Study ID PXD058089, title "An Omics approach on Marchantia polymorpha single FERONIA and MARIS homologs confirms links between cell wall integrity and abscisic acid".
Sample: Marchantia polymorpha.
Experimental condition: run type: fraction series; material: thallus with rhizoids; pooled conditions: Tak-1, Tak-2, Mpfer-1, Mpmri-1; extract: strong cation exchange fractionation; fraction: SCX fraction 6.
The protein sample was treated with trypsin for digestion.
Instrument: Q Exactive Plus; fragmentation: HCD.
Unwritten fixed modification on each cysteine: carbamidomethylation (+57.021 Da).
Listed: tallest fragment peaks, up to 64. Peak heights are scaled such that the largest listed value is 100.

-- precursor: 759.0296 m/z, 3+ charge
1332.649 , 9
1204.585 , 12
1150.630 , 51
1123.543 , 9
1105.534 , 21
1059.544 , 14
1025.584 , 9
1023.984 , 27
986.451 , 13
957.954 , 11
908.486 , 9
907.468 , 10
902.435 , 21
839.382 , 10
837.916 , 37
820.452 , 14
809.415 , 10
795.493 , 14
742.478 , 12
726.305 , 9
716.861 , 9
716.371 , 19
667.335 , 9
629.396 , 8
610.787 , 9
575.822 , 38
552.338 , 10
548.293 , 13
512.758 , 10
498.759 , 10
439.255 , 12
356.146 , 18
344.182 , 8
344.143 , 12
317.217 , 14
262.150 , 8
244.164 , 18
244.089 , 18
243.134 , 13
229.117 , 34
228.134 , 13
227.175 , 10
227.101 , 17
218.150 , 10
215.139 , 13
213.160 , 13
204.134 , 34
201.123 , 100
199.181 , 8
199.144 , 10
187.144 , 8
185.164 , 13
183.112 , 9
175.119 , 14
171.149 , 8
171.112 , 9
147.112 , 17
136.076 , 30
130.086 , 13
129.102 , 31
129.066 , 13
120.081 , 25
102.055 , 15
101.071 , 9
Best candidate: DLDQEGWVQVAEKDDLTEGK
Conf.: 0.99
Alternatives: none
Formula: C97H151N25O38
Calculated mass: 2274.0652 Da
Intensity explained: 42%
Residues whose order the peaks leave open: D1-L2, A11-E18
Fragment matches: {"101.07": "Imm-Q", "102.06": "Imm-E", "129.10": "y1-H2O+", "130.09": "y1-NH3+", "147.11": "y1+", "201.12": "a2+", "204.13": "y2+", "229.12": "b2+", "344.14": "b3+", "344.18": "int(LTE)", "716.37": "y13++", "809.42": "y14++", "837.92": "y15++", "902.44": "y16++", "957.95": "y17-NH3++", "1023.98": "y18++", "1105.53": "y10+", "1204.59": "y11+", "1332.65": "y12+"}